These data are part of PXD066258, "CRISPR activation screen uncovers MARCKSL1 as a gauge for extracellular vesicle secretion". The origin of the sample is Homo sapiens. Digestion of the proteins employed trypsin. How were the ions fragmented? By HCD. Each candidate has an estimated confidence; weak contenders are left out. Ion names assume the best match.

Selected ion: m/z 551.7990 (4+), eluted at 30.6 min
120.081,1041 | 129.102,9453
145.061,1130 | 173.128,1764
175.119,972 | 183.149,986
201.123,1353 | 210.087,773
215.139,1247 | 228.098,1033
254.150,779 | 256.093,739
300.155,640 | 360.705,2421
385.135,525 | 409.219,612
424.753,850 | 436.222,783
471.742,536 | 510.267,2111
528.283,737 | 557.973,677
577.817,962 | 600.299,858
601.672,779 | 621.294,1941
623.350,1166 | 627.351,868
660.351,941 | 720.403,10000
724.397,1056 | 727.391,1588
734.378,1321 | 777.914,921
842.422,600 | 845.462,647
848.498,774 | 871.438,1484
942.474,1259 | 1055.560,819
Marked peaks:
175.119,y1+
871.438,b10+
942.474,b11+
1055.560,b12+
623.350,y10-NH3++
120.081,immonium F
Plausible peptides:
1. AATITATSPGALWGLDRVTFR, 45%